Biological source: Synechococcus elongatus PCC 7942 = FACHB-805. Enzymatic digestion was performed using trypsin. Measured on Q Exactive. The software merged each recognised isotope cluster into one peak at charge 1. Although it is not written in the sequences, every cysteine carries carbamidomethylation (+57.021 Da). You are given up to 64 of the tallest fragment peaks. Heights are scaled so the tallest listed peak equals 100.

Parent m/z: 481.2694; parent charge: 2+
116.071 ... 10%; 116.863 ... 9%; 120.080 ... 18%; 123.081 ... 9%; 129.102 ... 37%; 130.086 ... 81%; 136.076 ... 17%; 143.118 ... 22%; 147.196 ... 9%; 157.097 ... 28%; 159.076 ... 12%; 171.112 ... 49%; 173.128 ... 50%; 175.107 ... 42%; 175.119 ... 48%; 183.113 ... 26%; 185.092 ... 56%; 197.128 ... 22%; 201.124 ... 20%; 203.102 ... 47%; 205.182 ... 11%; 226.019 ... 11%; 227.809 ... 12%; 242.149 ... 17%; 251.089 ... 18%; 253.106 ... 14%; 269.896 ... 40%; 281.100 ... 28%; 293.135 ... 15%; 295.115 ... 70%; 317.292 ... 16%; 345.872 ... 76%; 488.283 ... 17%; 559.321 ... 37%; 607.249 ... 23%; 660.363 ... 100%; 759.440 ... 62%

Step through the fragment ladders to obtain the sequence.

The precursor m/z of 481.2694 at charge 2+ translates to a neutral mass of 960.524 Da.

y ions read from the C-terminal end; the starting point is water plus a proton (19.018):
y1 175.119: +156.101 = R
y 488.283: +313.164 = a gap, left open
y 559.321: +71.038 = A
y 660.363: +101.042 = T
y 759.440: +99.077 = V
How far from the last y ion to MH+? 202.09 = possibly A + M, or T + T (order not shown)

These singly charged ions give only part of the sequence: (202.09 Da)VTA(313.164 Da)R.

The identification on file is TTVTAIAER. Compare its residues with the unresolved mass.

- TT: calculated 202.095, observed 202.09
- IAE: calculated 313.164, observed 313.164
The whole peptide comes to 960.524 Da, against 960.524 measured.

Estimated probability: 99%
Fragment annotation:
| m/z | ion |
|---|---|
| 175.11 | a2 |
| 175.12 | y1 |
| 185.09 | b2-H2O |
| 203.10 | b2 |
| 488.28 | y4 |
| 559.32 | y5 |
| 660.36 | y6 |
| 759.44 | y7 |